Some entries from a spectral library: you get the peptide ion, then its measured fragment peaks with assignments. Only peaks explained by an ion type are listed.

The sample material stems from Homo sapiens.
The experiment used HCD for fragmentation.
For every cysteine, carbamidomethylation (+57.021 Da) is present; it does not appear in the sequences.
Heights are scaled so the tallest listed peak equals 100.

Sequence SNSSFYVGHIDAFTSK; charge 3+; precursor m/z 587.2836
110.072, 24% H immonium
120.082, 87% F immonium
129.103, 25% y1-18
130.088, 17% y1-17
136.076, 34% Y immonium
147.114, 14% y1
185.057, 73% b2-17
202.083, 100% b2
234.146, 37% y2
235.110, 20% int. SF
459.737, 27% y8^2
488.254, 70% y9^2
537.783, 23% y10^2
538.283, 28% y10^2 13C
553.299, 17% y5
619.318, 75% y11^2
668.329, 39% y6
692.853, 67% y12^2
736.360, 22% y13^2
779.890, 23% y14^2
918.464, 35% y8
975.495, 75% y9
976.500, 80% y9 13C
Conf.: 0.99

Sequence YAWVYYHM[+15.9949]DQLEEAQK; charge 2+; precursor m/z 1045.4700
110.071, 5% H immonium
129.102, 11% y1-18
130.086, 5% y1-17
136.076, 10% Y immonium
147.113, 10% y1
159.092, 74% W immonium
200.104, 9% int. AQ
207.113, 12% a2
235.108, 9% b2
257.161, 10% y2-18
275.172, 7% y2
346.210, 33% y3
421.187, 79% b3
475.251, 33% y4
492.263, 9% a4
520.257, 37% b4
604.294, 9% y5
622.787, 14% y10^2
683.312, 11% b5
704.317, 9% y11^2
785.845, 12% y12^2
835.382, 12% y13^2
845.442, 14% y7
983.437, 14% b7
1013.469, 100% precursor-64^2
1107.506, 13% y9
1180.562, 30% y10-64
1244.567, 31% y10
1407.620, 24% y11
1506.690, 35% y12-64
1570.687, 45% y12
Conf.: 0.99